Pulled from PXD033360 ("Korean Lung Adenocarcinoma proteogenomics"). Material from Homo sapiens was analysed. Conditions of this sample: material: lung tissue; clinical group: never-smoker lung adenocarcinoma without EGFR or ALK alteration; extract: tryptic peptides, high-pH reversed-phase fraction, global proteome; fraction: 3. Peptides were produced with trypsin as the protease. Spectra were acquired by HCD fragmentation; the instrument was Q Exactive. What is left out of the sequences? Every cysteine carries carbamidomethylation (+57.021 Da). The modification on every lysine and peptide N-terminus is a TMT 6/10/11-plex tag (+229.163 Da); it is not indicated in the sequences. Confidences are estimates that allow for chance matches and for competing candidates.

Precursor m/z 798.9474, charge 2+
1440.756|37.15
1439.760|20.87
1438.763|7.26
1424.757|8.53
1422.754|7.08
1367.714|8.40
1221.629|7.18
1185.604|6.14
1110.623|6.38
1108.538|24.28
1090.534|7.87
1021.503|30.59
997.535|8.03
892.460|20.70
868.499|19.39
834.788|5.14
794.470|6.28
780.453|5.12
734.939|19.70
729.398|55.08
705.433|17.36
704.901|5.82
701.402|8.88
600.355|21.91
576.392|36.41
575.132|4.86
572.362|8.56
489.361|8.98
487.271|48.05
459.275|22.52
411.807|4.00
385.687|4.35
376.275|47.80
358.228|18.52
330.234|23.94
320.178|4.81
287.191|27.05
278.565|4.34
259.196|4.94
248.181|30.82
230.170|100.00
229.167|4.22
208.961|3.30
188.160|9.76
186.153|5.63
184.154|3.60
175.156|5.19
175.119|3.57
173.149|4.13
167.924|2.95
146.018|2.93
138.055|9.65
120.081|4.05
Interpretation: GAELEYESLK (prob. 99%)
Formula: C66[13C]8H119N13[15N]2O23 | Theoretical neutral mass: 1595.8812 Da | Error: -0.6 ppm | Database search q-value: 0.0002 | Species: Homo sapiens | Order taken from the database: none
Annotation: 230.170 (whole tag); 259.196 (a(1)); 287.191 (b(1)); 330.234 (a(2)); 358.228 (b(2)); 376.275 (y(1)); 459.275 (a(3)); 487.271 (b(3)); 489.361 (y(2)); 572.362 (a(4)); 576.392 (y(3)); 600.355 (b(4)); 701.402 (a(5)); 705.433 (y(4)); 729.398 (b(5)); 868.499 (y(5)); 892.460 (b(6)); 997.535 (y(6)); 1021.503 (b(7)); 1090.534 (b(8)-H2O); 1108.538 (b(8)); 1110.623 (y(7)); 1221.629 (b(9))